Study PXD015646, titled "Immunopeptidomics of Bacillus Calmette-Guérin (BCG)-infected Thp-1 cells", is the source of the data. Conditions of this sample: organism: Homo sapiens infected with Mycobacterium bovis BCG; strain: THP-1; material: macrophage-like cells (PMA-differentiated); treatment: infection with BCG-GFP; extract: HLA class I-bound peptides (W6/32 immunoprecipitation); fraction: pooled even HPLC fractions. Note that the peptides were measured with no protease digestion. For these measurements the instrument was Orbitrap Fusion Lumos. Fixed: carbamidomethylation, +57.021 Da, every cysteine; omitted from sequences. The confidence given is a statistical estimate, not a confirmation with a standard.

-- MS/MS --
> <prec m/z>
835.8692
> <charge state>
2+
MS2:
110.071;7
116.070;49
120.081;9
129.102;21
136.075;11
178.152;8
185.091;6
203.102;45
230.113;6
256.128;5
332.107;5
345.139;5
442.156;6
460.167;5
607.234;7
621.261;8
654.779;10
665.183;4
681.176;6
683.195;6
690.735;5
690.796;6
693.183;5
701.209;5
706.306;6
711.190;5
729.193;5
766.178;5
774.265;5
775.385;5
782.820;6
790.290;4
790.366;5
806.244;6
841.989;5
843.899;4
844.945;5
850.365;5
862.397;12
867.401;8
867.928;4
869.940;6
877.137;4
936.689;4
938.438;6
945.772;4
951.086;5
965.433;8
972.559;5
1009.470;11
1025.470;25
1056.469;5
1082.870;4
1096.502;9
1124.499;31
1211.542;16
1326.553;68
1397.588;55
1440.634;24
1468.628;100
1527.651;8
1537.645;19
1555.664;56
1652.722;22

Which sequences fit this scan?
DDTQFVRFDSDAASP, 0.99

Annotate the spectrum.
b13 1468.628, b11 1326.553, b14 1555.664, b12 1397.588, y1 116.070, y2 203.102, b9 1124.499, a13 1440.634, b14-H2O 1537.645, b10 1211.542, b7 862.397, b8 1009.470, b11-H2O++ 654.779, Imm-F 120.081, a9 1096.502, y9 965.433, b5 607.234, internal-TQ 230.113, y2-H2O 185.091, b4-H2O 442.156, b6 706.306, b12-NH3++ 690.796, y3-H2O 256.128, internal-DTQ 345.139, b4 460.167, b3 332.107

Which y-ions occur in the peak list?
y1, y2 and y9.

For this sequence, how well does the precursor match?
Error in ppm: +1.1 (calculated m/z 835.8683).

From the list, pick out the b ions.
b3, b4, b5, b6, b7, b8, b9, b10, b11, b12, b13 and b14.